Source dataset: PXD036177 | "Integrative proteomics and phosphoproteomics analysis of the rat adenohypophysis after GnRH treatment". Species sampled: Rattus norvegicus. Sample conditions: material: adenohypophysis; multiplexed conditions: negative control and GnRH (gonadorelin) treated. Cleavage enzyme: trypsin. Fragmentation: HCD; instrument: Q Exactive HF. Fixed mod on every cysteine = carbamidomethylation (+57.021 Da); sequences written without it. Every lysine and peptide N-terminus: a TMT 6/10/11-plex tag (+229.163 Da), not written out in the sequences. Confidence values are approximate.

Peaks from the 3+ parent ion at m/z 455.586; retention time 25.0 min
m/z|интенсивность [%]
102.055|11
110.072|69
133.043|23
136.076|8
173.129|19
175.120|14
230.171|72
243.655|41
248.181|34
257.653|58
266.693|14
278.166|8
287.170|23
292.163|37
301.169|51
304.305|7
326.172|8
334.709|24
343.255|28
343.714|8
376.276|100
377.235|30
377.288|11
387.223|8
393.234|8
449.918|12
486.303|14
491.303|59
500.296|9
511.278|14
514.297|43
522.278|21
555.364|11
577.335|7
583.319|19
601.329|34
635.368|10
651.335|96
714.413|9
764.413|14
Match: FHSLCDK, 99%
Chemical formula: C55[13C]8H99N13[15N]2O16S
Intensity explained: 68%
Backbone bonds with an ion: 6 of 6
Peptide ends: one end was not made by the enzyme
Residues the ladder does not order: none
Annotated peaks: 376.276 = y_1, 651.335 = y_3, 230.171 = intact tag, 110.072 = H immonium, 491.303 = y_2, 257.653 = b_2^2, 301.169 = b_3^2, 514.297 = b_2, 292.163 = b_3-18^2, 601.329 = b_3, 377.235 = b_1, 133.043 = C(cam) immonium, 583.319 = b_3-18, 764.413 = y_4, 486.303 = a_2, 714.413 = b_4, 326.172 = y_3^2